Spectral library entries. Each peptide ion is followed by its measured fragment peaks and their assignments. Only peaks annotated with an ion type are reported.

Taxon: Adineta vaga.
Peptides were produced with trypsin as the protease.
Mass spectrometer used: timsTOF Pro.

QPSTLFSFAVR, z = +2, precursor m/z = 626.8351
{397.174, 16} <b(4)-NH3>
{411.238, 3} <y(7)-H2O++>
{492.293, 9} <y(4)>
{510.258, 13} <b(5)-NH3>
{579.325, 54} <y(5)>
{617.834, 100} <prec-H2O++>
{656.339, 2} <b(6)-H2O>
{709.369, 4} <y(6)-NH3>
{726.394, 77} <y(6)>
{743.375, 4} <b(7)-H2O>
{744.360, 2} <b(7)-NH3>
{839.479, 22} <y(7)>
{940.523, 6} <y(8)>
{961.476, 5} <b(9)-H2O>
{1027.556, 27} <y(9)>
{1124.605, 2} <y(10)>
Assignment confidence: confident, 99%

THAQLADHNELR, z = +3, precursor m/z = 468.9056
{239.115, 23} <b(2)>
{288.203, 18} <y(2)>
{310.151, 10} <b(3)>
{313.187, 13} <internal-AQL>
{334.677, 25} <y(5)++>
{392.193, 12} <y(6)++>
{417.246, 32} <y(3)>
{420.200, 7} <b(4)-H2O>
{427.709, 10} <y(7)++>
{435.224, 26} <y(11)+++>
{438.209, 26} <b(4)>
{450.246, 16} <internal-HAQL>
{484.254, 18} <y(8)++>
{531.289, 100} <y(4)>
{539.277, 22} <y(9)-H2O++>
{539.771, 37} <y(9)-NH3++>
{548.284, 13} <y(9)++>
{551.291, 19} <b(5)>
{559.254, 5} <b(10)++>
{574.790, 7} <y(10)-H2O++>
{575.290, 13} <y(10)-NH3++>
{583.801, 41} <y(10)++>
{622.331, 5} <b(6)>
{651.320, 11} <y(5)-NH3>
{668.347, 69} <y(5)>
{737.355, 24} <b(7)>
{765.366, 5} <y(6)-H2O>
{766.355, 11} <y(6)-NH3>
{783.374, 54} <y(6)>
{836.402, 10} <y(7)-H2O>
{837.383, 9} <y(7)-NH3>
{854.410, 70} <y(7)>
{950.476, 7} <y(8)-NH3>
{967.496, 52} <y(8)>
Assignment confidence: confident, 99%

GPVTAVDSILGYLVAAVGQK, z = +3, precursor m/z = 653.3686
{431.265, 16} <y(4)>
{502.301, 30} <y(5)>
{525.304, 24} <b(6)>
{573.333, 74} <y(6)>
{640.337, 9} <b(7)>
{672.403, 100} <y(7)>
{709.351, 15} <b(8)-H2O>
{727.361, 12} <b(8)>
{785.487, 66} <y(8)>
{822.439, 22} <b(9)-H2O>
{840.447, 11} <b(9)>
{1005.558, 13} <y(10)>
{1006.569, 14} <y(10) isotope>
{1010.556, 9} <b(11)>
Assignment confidence: confident, 99%